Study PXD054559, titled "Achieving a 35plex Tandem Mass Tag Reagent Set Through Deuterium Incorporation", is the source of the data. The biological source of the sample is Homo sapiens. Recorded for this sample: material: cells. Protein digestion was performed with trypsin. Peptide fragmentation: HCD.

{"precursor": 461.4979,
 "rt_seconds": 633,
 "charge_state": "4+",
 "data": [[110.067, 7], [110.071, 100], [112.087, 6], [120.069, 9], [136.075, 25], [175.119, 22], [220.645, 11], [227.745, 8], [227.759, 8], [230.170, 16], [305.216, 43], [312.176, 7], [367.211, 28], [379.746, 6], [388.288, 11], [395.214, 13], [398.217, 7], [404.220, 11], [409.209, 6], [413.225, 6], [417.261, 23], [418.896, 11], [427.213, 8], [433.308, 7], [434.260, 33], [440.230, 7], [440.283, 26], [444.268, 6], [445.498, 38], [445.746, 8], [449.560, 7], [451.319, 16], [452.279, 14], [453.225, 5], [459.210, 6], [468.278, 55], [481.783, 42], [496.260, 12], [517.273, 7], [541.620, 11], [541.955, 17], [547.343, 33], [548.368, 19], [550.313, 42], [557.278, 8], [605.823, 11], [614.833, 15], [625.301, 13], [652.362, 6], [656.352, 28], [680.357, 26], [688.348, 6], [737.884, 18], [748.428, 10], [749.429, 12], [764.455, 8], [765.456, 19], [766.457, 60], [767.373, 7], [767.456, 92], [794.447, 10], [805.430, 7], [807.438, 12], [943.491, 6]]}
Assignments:
y1: 451.32
y2: 548.37
y4++: 417.26
y5++: 481.78
y6++: 550.31
y6+++: 367.21
y7++: 614.83
y8++: 688.35
b1: 468.28
y1-H2O: 433.31
y7-H2O++: 605.82
y8-CH4SO++: 656.35
b3-CH4SO: 680.36
a1: 440.28
parent-CH4SO++++: 445.50
imm(H): 110.07
imm(R-NH3): 112.09
imm(Y): 136.08
intact tag: 305.22
parent-CH4SO++++ isotope: 445.75
Ranking:
1. [+304.2071]-YM[+15.9949]EHEERPK[+304.2071]: 0.99
Formula: C68[13C]14H129N17[15N]4O24S | Calculated mass: 1841.9591 Da | Bonds covered: 7 of 8